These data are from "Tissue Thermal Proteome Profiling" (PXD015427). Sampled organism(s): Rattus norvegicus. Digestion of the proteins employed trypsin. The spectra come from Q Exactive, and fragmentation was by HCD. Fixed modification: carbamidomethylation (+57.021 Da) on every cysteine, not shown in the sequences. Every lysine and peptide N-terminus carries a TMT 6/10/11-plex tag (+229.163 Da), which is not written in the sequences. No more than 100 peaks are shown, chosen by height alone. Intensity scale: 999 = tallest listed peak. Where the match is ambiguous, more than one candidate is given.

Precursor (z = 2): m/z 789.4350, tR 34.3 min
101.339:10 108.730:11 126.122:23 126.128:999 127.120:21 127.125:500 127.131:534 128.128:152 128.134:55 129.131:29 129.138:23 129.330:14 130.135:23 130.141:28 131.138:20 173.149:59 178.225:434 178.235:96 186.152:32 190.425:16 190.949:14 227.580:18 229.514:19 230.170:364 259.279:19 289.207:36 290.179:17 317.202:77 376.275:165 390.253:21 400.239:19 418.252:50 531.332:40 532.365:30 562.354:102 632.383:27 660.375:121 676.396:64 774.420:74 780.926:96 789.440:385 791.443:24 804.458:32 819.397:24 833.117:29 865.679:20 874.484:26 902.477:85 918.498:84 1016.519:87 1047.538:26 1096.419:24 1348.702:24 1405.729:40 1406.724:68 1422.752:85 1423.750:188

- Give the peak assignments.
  [(376.275, "y1"), (562.354, "y2"), (676.396, "y3"), (804.458, "y4"), (918.498, "y5"), (1047.538, "y6"), (317.202, "b1"), (418.252, "b2"), (531.332, "b3"), (660.375, "b4"), (774.420, "b5"), (902.477, "b6"), (1016.519, "b7"), (400.239, "b2-H2O"), (289.207, "a1"), (390.253, "a2"), (632.383, "a4"), (874.484, "a6"), (780.926, "prec-NH3++"), (789.440, "prec++"), (230.170, "cleaved tag"), (126.122, "reporter ion"), (126.128, "reporter ion"), (127.120, "reporter ion"), (127.125, "reporter ion"), (127.131, "reporter ion"), (128.128, "reporter ion"), (128.134, "reporter ion"), (129.131, "reporter ion"), (129.138, "reporter ion"), (130.135, "reporter ion"), (130.141, "reporter ion"), (131.138, "reporter ion")]

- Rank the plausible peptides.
  * STLENQNWK (high)

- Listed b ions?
  b1, b2, b3, b4, b5, b6 and b7.

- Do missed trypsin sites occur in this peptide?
  No missed sites.

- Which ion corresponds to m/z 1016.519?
  m/z 1016.519 is identified as b7, representing the first 7 residues (STLENQN), charge 1+.